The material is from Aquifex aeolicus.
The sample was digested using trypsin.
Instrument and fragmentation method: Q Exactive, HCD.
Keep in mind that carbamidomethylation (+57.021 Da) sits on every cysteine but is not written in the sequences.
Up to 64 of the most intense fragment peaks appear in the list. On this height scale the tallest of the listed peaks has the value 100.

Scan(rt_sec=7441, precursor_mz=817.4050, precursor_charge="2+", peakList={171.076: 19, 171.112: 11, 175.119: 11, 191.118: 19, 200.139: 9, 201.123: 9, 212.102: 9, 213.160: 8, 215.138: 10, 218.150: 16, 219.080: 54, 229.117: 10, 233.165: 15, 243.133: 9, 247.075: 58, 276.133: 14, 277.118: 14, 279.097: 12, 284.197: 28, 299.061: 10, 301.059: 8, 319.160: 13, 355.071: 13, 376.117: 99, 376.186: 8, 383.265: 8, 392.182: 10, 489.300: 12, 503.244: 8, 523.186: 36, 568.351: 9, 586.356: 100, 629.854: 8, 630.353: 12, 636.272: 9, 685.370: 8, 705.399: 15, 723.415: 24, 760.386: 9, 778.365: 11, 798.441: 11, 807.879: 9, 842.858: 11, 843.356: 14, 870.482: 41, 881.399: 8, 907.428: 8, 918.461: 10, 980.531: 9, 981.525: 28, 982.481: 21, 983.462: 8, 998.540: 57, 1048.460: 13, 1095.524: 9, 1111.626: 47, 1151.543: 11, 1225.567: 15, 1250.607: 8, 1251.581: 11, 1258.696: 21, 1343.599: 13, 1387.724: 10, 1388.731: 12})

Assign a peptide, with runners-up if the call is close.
{"DMEFIQFHPTGLAK": "confident"}

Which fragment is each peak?
internal GL = 171.112; y2-H2O = 200.139; y2-NH3 = 201.123; y2 = 218.150; a2 = 219.080; b2 = 247.075; internal QF = 276.133; internal EF = 277.118; b3 = 376.117; y5 = 489.300; b4 = 523.186; y6-H2O = 568.351; y6 = 586.356; y11++ = 629.854; b5 = 636.272; y12-H2O++ = 685.370; y7-H2O = 705.399; y7 = 723.415; y8 = 870.482; y9-H2O = 980.531; y9-NH3 = 981.525; y9 = 998.540; b8 = 1048.460; y10 = 1111.626; y11 = 1258.696; y12 = 1387.724; y12 isotope = 1388.731